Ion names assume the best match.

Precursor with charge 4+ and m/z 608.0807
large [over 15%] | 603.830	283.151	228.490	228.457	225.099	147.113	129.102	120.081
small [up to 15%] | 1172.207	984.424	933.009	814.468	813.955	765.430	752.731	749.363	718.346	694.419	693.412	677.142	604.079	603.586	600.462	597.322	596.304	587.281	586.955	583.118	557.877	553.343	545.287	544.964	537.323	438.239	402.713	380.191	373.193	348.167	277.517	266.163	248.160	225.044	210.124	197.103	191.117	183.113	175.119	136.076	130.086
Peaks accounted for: y1 (175.119), y5 (553.343), y16 2+ (765.430), y17 2+ (813.955), y19 2+ (933.009), b4 2+ (283.151), parent-NH3 4+ (603.830), parent-NH3 4+ 13C (604.079)
Sequences that fit:
1) RHRDTHPGSPGSPGPALRPLPAR, 90%
Modified residues: none | Chemical formula: C104H169N39O29 | Mass error: -0.5 ppm | Backbone bonds with an ion: 5 of 22 | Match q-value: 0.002 | From protein: Zinc finger protein 444 (ZNF444, Q8N0Y2) | Protein positions: 224-246 | Measured neutral mass: 2428.294 Da

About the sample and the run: Taxonomy: Homo sapiens. The enzyme used for digestion was trypsin. Instrument used: Orbitrap Exploris 480. Fragmentation used: HCD.